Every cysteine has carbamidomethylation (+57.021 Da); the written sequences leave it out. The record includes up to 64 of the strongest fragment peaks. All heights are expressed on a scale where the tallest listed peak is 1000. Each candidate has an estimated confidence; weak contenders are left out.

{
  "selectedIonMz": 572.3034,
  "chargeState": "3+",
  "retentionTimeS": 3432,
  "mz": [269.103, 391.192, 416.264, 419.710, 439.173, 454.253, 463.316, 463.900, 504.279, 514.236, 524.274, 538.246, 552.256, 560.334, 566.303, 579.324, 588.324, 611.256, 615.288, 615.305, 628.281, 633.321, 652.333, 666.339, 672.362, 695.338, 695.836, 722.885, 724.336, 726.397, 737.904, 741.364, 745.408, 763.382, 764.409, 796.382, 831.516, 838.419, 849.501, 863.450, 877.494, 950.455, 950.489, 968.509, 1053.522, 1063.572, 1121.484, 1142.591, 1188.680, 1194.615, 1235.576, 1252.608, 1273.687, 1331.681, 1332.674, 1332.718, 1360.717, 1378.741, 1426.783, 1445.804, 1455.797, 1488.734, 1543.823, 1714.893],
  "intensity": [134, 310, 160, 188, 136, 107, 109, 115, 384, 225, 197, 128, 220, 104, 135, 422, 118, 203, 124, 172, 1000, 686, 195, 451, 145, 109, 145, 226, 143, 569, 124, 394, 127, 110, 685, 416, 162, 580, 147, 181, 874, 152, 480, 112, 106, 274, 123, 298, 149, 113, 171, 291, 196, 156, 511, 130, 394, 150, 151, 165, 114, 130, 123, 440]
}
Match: GNVIHMISHFYLQR
Match confidence: very strong, 99%
Error: +6.4 ppm | Share of listed intensity explained: 24% | Bonds covered: 10 of 13 | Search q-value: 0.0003 | Measured neutral mass: 1713.888 Da | Residues the ladder does not order: G1-N2, L12-R14
Assignments:
  416.264 y3
  579.324 y4
  726.397 y5
  863.450 y6
  950.489 y7
  1063.572 y8
  1194.615 y9
  1331.681 y10
  666.339 y10²⁺
  722.885 y11²⁺
  1543.823 y12
  652.333 b6
  566.303 parent-H2O³⁺
  1714.893 parent

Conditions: Sample species: Adineta vaga. Sample conditions: material: whole animal soluble protein extract. Enzymatic digestion was performed using trypsin. What were the spectra measured on? timsTOF Pro.